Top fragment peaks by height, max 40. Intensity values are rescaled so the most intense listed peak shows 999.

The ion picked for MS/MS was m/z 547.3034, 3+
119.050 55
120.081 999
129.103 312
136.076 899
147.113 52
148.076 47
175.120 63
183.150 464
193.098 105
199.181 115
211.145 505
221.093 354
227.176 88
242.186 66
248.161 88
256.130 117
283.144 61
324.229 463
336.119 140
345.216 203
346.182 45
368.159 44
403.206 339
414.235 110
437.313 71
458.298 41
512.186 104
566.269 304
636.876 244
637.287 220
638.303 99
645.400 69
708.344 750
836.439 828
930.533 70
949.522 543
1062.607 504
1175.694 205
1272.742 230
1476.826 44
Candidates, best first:
1. YGFPIIIKAAYGGGGR	confident, 99%
Mods: none; Chemical formula: C78H118N20O19; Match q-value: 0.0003; Protein match: Pyruvate carboxylase (SMACR_05967, A0A8S8ZUM7); Observed mass: 1638.888 Da
Peak assignments:
| m/z | ion |
|---|---|
| 120.081 | F immonium |
| 136.076 | Y immonium |
| 175.120 | y1 |
| 183.150 | int PI-CO |
| 193.098 | a2 |
| 199.181 | int II-CO |
| 211.145 | int PI |
| 221.093 | b2 |
| 227.176 | int II |
| 242.186 | int IK |
| 324.229 | int PII |
| 346.182 | y4 |
| 368.159 | b3 |
| 403.206 | y5 |
| 437.313 | int PIII |
| 566.269 | y6 |
| 636.876 | y13^2 |
| 708.344 | y8 |
| 836.439 | y9 |
| 949.522 | y10 |
| 1062.607 | y11 |
| 1175.694 | y12 |
| 1272.742 | y13 |
| 1476.826 | y15 |

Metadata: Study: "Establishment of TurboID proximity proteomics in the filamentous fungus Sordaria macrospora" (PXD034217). The specimen is from Sordaria macrospora. The sample: material: mycelium; medium: Sordaria Westergaard's medium with 50 nM biotin and 40 mg/L arginine; time: 4 days growth; treatment: biotin boost 10 µM, 30 min; extract: biotin affinity purification (Strep-Tactin). Peptides were generated by digestion with trypsin. Data were collected on Q Exactive HF. Where isotope peaks gave a fragment's charge, it was converted to its singly charged m/z.